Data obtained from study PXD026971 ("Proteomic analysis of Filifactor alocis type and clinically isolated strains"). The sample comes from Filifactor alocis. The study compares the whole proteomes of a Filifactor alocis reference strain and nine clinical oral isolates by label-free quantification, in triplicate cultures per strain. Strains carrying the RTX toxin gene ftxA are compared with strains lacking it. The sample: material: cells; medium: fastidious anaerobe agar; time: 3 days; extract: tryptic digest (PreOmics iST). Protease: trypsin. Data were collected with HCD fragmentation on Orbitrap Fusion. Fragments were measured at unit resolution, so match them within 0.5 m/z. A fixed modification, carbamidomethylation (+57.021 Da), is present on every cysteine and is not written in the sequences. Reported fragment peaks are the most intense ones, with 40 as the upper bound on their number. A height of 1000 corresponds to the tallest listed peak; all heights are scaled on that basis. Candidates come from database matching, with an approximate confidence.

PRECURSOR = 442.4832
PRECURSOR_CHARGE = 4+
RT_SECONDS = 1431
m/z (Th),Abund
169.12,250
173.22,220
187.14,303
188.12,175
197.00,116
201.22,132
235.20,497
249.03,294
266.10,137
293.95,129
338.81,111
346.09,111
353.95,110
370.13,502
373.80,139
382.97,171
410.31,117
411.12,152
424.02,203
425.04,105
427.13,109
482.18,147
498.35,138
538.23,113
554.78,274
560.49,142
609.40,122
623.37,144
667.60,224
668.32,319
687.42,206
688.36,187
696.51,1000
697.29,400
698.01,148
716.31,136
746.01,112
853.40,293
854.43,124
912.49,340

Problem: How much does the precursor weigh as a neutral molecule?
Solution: A neutral mass of 1765.904 Da follows from (m/z − 1.00728) × 4.

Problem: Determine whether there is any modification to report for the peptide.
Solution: No, none.

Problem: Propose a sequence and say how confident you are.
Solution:
* IYVGSEHKHEAQQLK (fairly confident)

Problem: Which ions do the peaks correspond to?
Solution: 249.03 (a2), 370.13 (y3-H2O), 373.80 (y9 3+), 427.13 (y7 2+), 498.35 (y4-H2O), 668.32 (y11 2+), 696.51 (y12 2+), 716.31 (y6), 853.40 (y7), 854.43 (y7 isotope)

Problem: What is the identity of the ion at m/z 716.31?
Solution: The ion y6 accounts for m/z 716.31: the last 6 residues (EAQQLK), charge 1+.

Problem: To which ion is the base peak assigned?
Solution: At m/z 696.51: y12 2+, corresponding to the last 12 residues (GSEHKHEAQQLK), charge 2+.

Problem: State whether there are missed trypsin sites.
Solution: Yes, 1: after K8.